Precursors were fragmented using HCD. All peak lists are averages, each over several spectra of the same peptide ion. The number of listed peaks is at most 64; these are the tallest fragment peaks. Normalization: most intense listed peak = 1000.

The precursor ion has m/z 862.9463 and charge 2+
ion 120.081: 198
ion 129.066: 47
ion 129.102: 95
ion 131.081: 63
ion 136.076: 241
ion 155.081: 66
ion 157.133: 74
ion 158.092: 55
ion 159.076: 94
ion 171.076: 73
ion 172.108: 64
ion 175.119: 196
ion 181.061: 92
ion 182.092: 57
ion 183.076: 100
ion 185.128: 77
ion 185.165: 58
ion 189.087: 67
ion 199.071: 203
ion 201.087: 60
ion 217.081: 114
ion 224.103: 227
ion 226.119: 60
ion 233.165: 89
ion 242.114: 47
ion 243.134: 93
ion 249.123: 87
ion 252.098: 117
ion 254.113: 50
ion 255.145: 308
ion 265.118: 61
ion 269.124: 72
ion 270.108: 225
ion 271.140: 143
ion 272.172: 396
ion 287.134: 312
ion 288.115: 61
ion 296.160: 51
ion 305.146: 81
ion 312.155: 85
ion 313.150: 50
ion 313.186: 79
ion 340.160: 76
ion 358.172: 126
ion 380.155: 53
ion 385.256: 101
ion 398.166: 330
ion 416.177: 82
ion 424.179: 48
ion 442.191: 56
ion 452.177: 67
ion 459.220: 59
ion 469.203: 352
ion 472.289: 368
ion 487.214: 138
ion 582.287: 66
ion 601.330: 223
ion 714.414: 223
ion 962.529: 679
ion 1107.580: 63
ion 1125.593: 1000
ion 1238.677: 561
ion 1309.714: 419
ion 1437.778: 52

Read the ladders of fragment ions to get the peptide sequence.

For the precursor at m/z 862.9463 in charge state 2+, the neutral mass is 1723.878 Da.

In the y series, reading runs from the C-terminus and begins at water plus a proton (19.018):
y1 175.119: +156.101 = R
y2 272.172: +97.053 = P
y3 385.256: +113.084 = L/I
y4 472.289: +87.033 = S
y5 601.330: +129.041 = E
y6 714.414: +113.084 = L/I
y8 962.529: +248.115 = a gap (could be F + T, in either order)
y9 1125.593: +163.064 = Y
y10 1238.677: +113.084 = L/I
y11 1309.714: +71.037 = A
y12 1437.778: +128.064 = Q
Remainder from the last y ion to MH+: 287.11 = a gap (could be T + W, in either order)

Reading the b ions from the N-terminus, with a proton (1.007) as the start:
b2 217.081: +216.074 = a gap (could be C + L/I, or D + T, or E + S, in either order)
b4 416.177: +199.096 = a gap (could be A + Q, in either order)
b5 487.214: +71.037 = A

b 217.081 plus y 1437.778 differs from the neutral mass plus two protons by 71.03 = A

Sequence with mass gaps: {216.074}AQALY{248.115}LESLPR. L stands for leucine or isoleucine, which have the same mass.

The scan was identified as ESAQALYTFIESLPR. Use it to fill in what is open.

216.074: ES, 216.075 by calculation
248.115: TF, 248.116 by calculation
The peptide's calculated mass is 1723.878 Da.

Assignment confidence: confident, 99%
Peaks accounted for:
mz,ion
120.081,immonium F
131.081,SA-CO internal
136.076,immonium Y
157.133,AL-CO internal
158.092,y1-NH3
159.076,SA internal
175.119,y1
185.128,AL internal
189.087,a2
199.071,b2-H2O
217.081,b2
243.134,IE internal
249.123,TF internal
255.145,y2-NH3
265.118,YT internal
269.124,SAQ-H2O internal
270.108,b3-H2O
271.140,AQA internal
272.172,y2
287.134,SAQ internal
313.186,QAL internal
358.172,SAQA internal
385.256,y3
398.166,b4-H2O
416.177,b4
459.220,a5
469.203,b5-H2O
472.289,y4
487.214,b5
582.287,b6-H2O
601.330,y5
714.414,y6
962.529,y8
1125.593,y9
1238.677,y10
1309.714,y11
1437.778,y12